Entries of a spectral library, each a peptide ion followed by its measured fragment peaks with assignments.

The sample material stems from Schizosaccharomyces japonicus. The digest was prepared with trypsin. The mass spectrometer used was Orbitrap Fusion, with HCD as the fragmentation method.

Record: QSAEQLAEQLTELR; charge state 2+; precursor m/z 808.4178
799.413;999 "p-H2O++"
959.515;876 "y8"
1072.599;446 "y9"
888.478;397 "y7"
759.434;207 "y6"
640.295;195 "b6-NH3"
1200.656;195 "y10"
527.211;154 "b5-NH3"
518.293;151 "y4"
631.376;130 "y5"
790.902;100
1329.696;99 "y11"
399.151;98 "b4-NH3"
416.178;94 "b4"
711.332;86 "b7-NH3"
398.168;80 "b4-H2O"
173.464;75
417.246;72 "y3"
173.483;71
790.409;64
1400.740;52 "y12"
1183.628;51 "y10-NH3"
287.134;50 "b3"
288.204;48 "y2"
329.146;48 "AEQ internal"
657.326;46 "b6"
526.225;45 "b5-H2O"
639.307;41 "b6-H2O"
509.205;41
942.501;39
216.098;36 "b2"
941.510;35 "y8-H2O"
857.402;34 "b8"
201.086;34 "AE internal"
544.239;32 "b5"
529.275;32
1311.687;31 "y11-H2O"
959.737;30
870.461;29 "y7-H2O"
175.119;28 "y1"
198.087;27 "b2-H2O"
623.269;27
985.495;27
742.410;27 "y6-NH3"
728.356;26 "b7"
840.387;25
591.825;24 "y10-H2O++"
1420.716;24
388.179;23
262.150;23
171.076;23
800.385;22
939.294;22
595.274;21
106.617;20
269.125;19 "b3-H2O"
226.621;19
335.041;19
162.622;17
245.123;17
106.610;17
118.286;16
170.092;16
100.799;15
Assignment confidence: 0.99

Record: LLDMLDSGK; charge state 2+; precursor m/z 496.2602
173.477;999
765.346;985 "y7"
487.826;630
317.722;415
276.681;376
275.194;349
332.215;318
199.181;264 "a2"
173.459;186
879.434;171
878.422;167 "y8"
319.207;154
650.315;149 "y6"
309.210;128
486.811;119
132.070;107
519.277;105 "y5"
461.473;103
500.322;101
537.350;98
196.373;88
211.738;88
111.468;86
132.016;86
629.676;85
194.726;77
158.002;75
100.332;71
118.005;67
100.324;52
Assignment confidence: 0.99

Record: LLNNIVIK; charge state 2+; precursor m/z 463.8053
700.435;999 "y6"
199.180;448 "a2"
813.519;344 "y7"
173.473;279
441.246;207 "NNIV internal"
342.177;204 "LNN internal"
413.181;184
359.266;146 "y3"
586.386;108 "y5"
360.029;106
683.407;98 "y6-NH3"
227.175;96 "b2"
698.441;82
430.088;80
229.093;79 "NN internal"
390.178;75
554.327;72
585.361;64
432.706;63
404.675;61
361.025;54
343.233;54
260.197;51 "y2"
147.112;50 "y1"
711.400;45
404.177;45
537.303;42
347.170;42
455.257;39 "b4"
456.316;39
199.161;37
727.277;37
568.350;35 "b5"
640.813;34
342.018;31
183.111;31
455.197;31
129.101;31 "y1-H2O"
438.231;31 "b4-NH3"
368.177;30
667.422;28 "b6"
130.086;27 "y1-NH3"
201.123;26
509.305;25
141.780;23
265.625;23
242.919;22
147.281;22
211.823;22
247.219;21
171.149;19
160.706;19
138.482;18
150.831;17
133.596;17
122.844;15
113.180;14
Assignment confidence: 0.99

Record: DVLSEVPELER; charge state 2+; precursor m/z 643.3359
958.484;999 "y8"
742.410;416 "y6"
871.451;357 "y7"
1071.568;349 "y9"
173.482;250
187.107;240 "a2"
215.102;237 "b2"
173.463;170
328.186;132 "b3"
591.301;113
526.253;92 "b5-H2O"
831.449;77
312.156;76
760.414;73
544.264;72 "b5"
604.323;70
652.258;62
944.537;54
415.218;46 "b4"
417.241;44 "y3"
1242.498;44
201.124;43 "LS internal"
397.210;42 "b4-H2O"
1006.418;41
396.273;40
512.215;39
429.234;39 "VLSE internal"
335.980;38
175.118;38 "y1"
662.053;36
257.630;34
190.794;33
241.116;32
141.914;30
112.841;28
101.562;28
185.218;28
106.975;26
119.192;26
114.924;20
Assignment confidence: 0.99

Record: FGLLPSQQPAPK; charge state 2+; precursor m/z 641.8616
852.457;999 "y8"
318.182;280 "b3"
173.473;268
136.075;113
965.543;104 "y9"
426.730;86 "y8++"
755.405;80 "y7"
412.256;78 "y4"
403.270;63
205.097;51 "b2"
922.501;49
244.165;48 "y2"
639.349;47
824.436;46
609.299;41 "PSQQPA internal"
675.294;40
483.276;40 "y9++"
1006.156;40
540.315;38 "y5"
371.459;37
470.287;37
219.870;36
481.395;33
467.082;33
226.154;33 "y2-H2O"
545.453;32
713.764;32
224.115;32
612.280;32
598.832;32
133.060;31
477.184;29
337.971;29
134.510;26
135.619;22
Assignment confidence: 0.99

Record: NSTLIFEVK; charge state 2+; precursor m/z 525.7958
401.241;999
173.481;975
849.512;917 "y7"
635.381;910 "y5"
801.474;872
748.466;778 "y6"
522.296;625 "y4"
173.462;512
633.385;398
588.352;363
704.417;352
946.536;322
632.383;315
221.129;307
800.473;303
400.741;287
246.183;263 "y2"
703.416;230
558.316;226
202.083;221 "b2"
244.166;204
174.086;194 "a2"
375.226;190 "y3"
936.552;182 "y8"
176.108;176
501.317;173
875.353;172
285.119;161 "b3-H2O"
387.273;160
500.356;155
120.082;151 "Imm-F"
557.314;150
857.352;149
589.843;135
948.423;129
385.165;126
249.124;116
316.208;116
141.102;110
282.673;109
529.311;105
216.257;104
159.000;103
169.098;95
128.566;91
142.462;86
129.102;79 "y1-H2O"
119.851;76
105.755;71
102.722;69
100.401;65
Assignment confidence: 0.99